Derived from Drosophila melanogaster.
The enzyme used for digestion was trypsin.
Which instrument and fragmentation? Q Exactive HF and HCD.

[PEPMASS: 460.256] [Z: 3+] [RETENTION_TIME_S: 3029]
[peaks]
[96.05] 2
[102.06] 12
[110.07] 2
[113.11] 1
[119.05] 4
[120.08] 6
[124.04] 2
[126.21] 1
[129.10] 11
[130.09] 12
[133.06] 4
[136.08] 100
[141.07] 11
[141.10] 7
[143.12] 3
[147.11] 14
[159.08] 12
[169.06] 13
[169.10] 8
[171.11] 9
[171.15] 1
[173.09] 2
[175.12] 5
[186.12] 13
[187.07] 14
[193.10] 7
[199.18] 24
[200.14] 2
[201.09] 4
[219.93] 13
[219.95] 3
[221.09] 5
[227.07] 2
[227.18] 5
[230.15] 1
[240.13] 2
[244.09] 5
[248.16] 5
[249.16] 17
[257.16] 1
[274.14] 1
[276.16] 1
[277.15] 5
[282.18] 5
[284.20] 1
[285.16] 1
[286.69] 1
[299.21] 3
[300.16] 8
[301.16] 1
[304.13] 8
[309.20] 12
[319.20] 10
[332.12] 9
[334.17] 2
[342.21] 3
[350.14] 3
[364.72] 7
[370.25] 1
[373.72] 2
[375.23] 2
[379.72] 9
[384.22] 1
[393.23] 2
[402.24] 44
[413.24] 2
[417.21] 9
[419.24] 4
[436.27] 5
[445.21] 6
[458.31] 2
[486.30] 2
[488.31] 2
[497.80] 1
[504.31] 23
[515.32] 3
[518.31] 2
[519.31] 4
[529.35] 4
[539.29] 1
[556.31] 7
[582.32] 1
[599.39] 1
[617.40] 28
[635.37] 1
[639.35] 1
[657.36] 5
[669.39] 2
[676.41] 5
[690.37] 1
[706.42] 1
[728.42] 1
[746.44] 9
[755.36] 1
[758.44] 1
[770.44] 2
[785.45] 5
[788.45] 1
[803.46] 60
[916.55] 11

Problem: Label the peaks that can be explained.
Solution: y1 +K at 147.11 | y2 +T at 248.16 | y3 +A at 319.20 | y4 +K[+57.0215] at 504.31 | y5 +I at 617.40 | y5^2 at 309.20 | y6 +E at 746.44 | y6^2 at 373.72 | y7 +G at 803.46 | y7^2 at 402.24 | y8 +L at 916.55 | y9^2 +L at 515.32 | b2 +EG at 187.07 | b3 +Y at 350.14 | y1-18 at 129.10 | y1-17 at 130.09 | y2-18 at 230.15 | y4-18 at 486.30 | y5-18 at 599.39 | y6-18^2 at 364.72 | y7-18 at 785.45 | y7-18^2 at 393.23 | b2-18 at 169.06 | b3-18 at 332.12 | b4-18 at 445.21 | a1 at 102.06 | a2 at 159.08 | int LG-28 at 143.12 | int LG at 171.11 | int AT at 173.09 | int GY-28 at 193.10 | int LL-28 at 199.18 | int GY at 221.09 | int LL at 227.18 | int YL-28 at 249.16 | int K[+57.0215]A at 257.16 | int YL at 277.15 | int LLG at 284.20 | int IK[+57.0215] at 299.21 | int LGE at 300.16 | int GYL at 334.17 | int IK[+57.0215]A at 370.25 | int LLGE at 413.24 | imm Y at 136.08

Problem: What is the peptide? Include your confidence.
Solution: EGYLLGEIK[+57.0215]ATK
How sure: 90%
Next best: none

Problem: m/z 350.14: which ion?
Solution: m/z 350.14, ion b3, the first 3 residues (EGY), charge 1+.

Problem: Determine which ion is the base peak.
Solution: The peak at m/z 136.08 is the ion imm Y, which here means the immonium ion of tyrosine.

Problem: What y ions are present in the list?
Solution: y1, y2, y3, y4, y5, y6, y7, y8 and y9.

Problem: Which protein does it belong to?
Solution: Myosin heavy chain, muscle (Mhc, P05661), residues 45 to 56; it is shared, with other genes numbering 2.